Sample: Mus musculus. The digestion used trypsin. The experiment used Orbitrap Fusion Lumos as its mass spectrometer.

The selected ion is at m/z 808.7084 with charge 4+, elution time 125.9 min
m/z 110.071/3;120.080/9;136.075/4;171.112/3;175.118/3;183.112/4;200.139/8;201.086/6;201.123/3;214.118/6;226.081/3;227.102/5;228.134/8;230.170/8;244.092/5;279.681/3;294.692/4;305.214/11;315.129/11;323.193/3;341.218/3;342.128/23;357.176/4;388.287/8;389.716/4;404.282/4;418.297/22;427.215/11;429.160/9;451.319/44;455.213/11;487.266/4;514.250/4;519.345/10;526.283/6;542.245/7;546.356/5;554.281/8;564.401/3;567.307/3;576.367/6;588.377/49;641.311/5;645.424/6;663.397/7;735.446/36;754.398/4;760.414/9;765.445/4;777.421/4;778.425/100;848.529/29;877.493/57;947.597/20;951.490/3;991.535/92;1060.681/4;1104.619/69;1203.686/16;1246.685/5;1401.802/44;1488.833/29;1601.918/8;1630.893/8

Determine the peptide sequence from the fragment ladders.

The 4+ precursor at m/z 808.7084 corresponds to a neutral mass of 3230.804 Da.

In the y series, reading runs from the C-terminus and begins at water plus a proton (19.018):
y1 451.319: +432.301 = K(+304.21)
y2 588.377: +137.058 = H
y3 735.446: +147.069 = F
y4 848.529: +113.083 = L/I
y5 947.597: +99.068 = V
y6 1060.681: +113.084 = L/I
y(n) 1401.802: +341.121 = a gap, left open
y(n) 1488.833: +87.031 = S
y(n) 1601.918: +113.085 = L/I
What is left from the last y ion to MH+: 1629.89 = a gap, left open

The b-ion series, read from the N-terminus, with a start of 1.007 (one proton):
b1 418.297: +417.290 = L/I with the terminal +304.21
b2 519.345: +101.048 = T
b3 576.367: +57.022 = G
b4 663.397: +87.030 = S
b5 778.425: +115.028 = D
b6 877.493: +99.068 = V
b7 991.535: +114.042 = N
b8 1104.619: +113.084 = L/I
b9 1203.686: +99.067 = V
b(n) 1630.893: +427.207 = a gap, left open

Sequence with mass gaps: (+304.21)-LTGSDVNLV{427.207}LS{341.121}LVLFHK(+304.21). Each L may be isoleucine.

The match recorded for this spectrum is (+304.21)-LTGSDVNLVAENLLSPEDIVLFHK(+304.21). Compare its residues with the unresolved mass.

427.207 Da is AENL, whose residues add up to 427.207.
341.121 Da is PED, whose residues add up to 341.122.
Whole peptide: calculated 3230.805 Da, measured 3230.804.

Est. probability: 99%
Ion assignments: {"immonium H": 110.071, "immonium F": 120.080, "int. VA": 171.112, "int. LS-H2O": 183.112, "int. NL-CO": 200.139, "int. AE": 201.086, "int. LS": 201.123, "int. VN": 214.118, "int. EN-H2O": 226.081, "int. PE": 227.102, "int. NL": 228.134, "int. EN": 244.092, "y2²⁺": 294.692, "intact tag": 305.214, "int. AEN": 315.129, "int. NLL": 341.218, "int. PED": 342.128, "int. ENL": 357.176, "b1": 418.297, "int. LSPE": 427.215, "int. SPED": 429.160, "y1": 451.319, "int. PEDI": 455.213, "b2": 519.345, "int. PEDIV": 554.281, "b3": 576.367, "y2": 588.377, "b4": 663.397, "y3": 735.446, "b5-H2O": 760.414, "b5": 778.425, "y4": 848.529, "b6": 877.493, "y5": 947.597, "b7": 991.535, "y6": 1060.681, "b8": 1104.619, "b9": 1203.686, "y9": 1401.802, "y10": 1488.833, "y11": 1601.918, "b13": 1630.893}